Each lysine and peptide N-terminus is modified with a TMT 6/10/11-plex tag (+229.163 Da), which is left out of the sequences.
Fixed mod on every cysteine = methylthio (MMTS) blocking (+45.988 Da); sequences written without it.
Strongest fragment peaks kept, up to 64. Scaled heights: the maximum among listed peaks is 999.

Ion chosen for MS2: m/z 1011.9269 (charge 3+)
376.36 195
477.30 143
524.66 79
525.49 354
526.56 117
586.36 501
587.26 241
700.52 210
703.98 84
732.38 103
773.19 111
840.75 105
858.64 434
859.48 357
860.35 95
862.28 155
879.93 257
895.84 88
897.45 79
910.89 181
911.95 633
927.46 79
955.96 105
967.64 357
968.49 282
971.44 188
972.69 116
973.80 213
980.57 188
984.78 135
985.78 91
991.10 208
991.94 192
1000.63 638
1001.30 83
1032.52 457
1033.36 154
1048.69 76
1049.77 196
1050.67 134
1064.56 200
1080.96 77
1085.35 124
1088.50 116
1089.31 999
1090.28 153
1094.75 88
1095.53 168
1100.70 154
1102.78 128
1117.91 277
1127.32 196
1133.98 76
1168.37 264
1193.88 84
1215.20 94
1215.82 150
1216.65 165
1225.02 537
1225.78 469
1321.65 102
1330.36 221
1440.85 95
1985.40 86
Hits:
#1 KVTFN[Deamidated]GLNQM[Oxidation]IVIELGTNPLK [80%]
#2 KVTFNGLN[Deamidated]QM[Oxidation]IVIELGTNPLK [10%]
Same sequence; the site is what is uncertain.
From protein: Decorin (DCN, P07585)
Species: Homo sapiens
Neutral mass: 3032.759 Da
Identified fragments (first sequence): y1 at 376.36, y3 at 586.36, y4 at 700.52, y6 at 858.64, y7 at 971.44, y8 at 1100.70, y16 at 1985.40, b5 at 1049.77, b5++ at 525.49, b12++ at 910.89, b13++ at 967.64, b14++ at 1032.52, b18++ at 1225.02, y3 isotope at 587.26

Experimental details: The sample was prepared from Homo sapiens. The sample: material: decellularised tumour scaffold; clinical group: myxoid liposarcoma. The protease used was trypsin. The peptide ions were fragmented by CID; the mass spectrometer was Orbitrap Fusion. Fragment masses are of low resolution, good to about 0.5 m/z.